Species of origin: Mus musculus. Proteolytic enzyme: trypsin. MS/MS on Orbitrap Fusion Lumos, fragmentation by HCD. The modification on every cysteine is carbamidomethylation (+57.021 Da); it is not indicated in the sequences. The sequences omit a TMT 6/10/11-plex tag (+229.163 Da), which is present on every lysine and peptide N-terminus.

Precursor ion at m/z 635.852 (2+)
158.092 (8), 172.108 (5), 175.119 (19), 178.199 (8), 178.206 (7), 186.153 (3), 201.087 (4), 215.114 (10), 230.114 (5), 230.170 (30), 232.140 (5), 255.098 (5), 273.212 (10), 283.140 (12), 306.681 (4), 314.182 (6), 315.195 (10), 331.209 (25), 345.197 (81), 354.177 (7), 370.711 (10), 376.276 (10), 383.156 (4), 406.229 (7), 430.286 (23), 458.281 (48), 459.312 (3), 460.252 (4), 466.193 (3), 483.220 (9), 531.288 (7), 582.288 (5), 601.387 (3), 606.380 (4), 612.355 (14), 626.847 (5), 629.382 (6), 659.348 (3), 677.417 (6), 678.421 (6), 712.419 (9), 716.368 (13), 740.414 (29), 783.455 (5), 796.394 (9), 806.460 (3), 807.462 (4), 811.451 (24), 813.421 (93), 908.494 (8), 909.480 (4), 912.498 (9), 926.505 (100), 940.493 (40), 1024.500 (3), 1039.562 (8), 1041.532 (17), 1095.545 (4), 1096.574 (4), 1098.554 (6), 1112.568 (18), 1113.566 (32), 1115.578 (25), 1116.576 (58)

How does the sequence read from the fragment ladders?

Taking the precursor at m/z 635.852 with its charge of 2+, we get a neutral mass of 1269.689 Da.

y series (read from the C-terminus; start 19.018, water plus a proton):
y1 175.119: +156.101 = R
y2 232.140: +57.021 = G
y3 331.209: +99.069 = V
y4 460.252: +129.043 = E
y5 531.288: +71.036 = A
y6 659.348: +128.060 = Q
y7 716.368: +57.020 = G
y8 813.421: +97.053 = P
y9 926.505: +113.084 = L/I
Subtracting the last y ion from MH+: 344.19 = D with the terminal +229.16

Take a proton (1.007) as the start and read the b series from the N-terminus:
b1 345.197: +344.190 = D with the terminal +229.16
b2 458.281: +113.084 = L/I
b4 612.355: +154.074 = maybe G + P; order not shown
b5 740.414: +128.059 = Q
b6 811.451: +71.037 = A
b7 940.493: +129.042 = E
b8 1039.562: +99.069 = V
b9 1096.574: +57.012 = G
Remaining mass between the last b ion and MH+ - H2O: 156.11 = R

DLPGQAEVGR matches; calculated mass 1269.688 Da. Telling L from I takes more than these masses.

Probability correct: 99%
Labelled peaks:
| m/z | ion |
|---|---|
| 158.092 | y1-NH3 |
| 175.119 | y1 |
| 201.087 | internal AE |
| 215.114 | y2-NH3 |
| 230.170 | intact tag |
| 232.140 | y2 |
| 283.140 | internal PGQ |
| 314.182 | y3-NH3 |
| 331.209 | y3 |
| 345.197 | b1 |
| 354.177 | internal PGQA |
| 430.286 | a2 |
| 458.281 | b2 |
| 460.252 | y4 |
| 483.220 | internal PGQAE |
| 531.288 | y5 |
| 582.288 | internal PGQAEV |
| 612.355 | b4 |
| 626.847 | precursor-H2O 2+ |
| 659.348 | y6 |
| 712.419 | a5 |
| 716.368 | y7 |
| 740.414 | b5 |
| 783.455 | a6 |
| 796.394 | y8-NH3 |
| 811.451 | b6 |
| 813.421 | y8 |
| 908.494 | y9-H2O |
| 909.480 | y9-NH3 |
| 912.498 | a7 |
| 926.505 | y9 |
| 940.493 | b7 |
| 1039.562 | b8 |
| 1096.574 | b9 |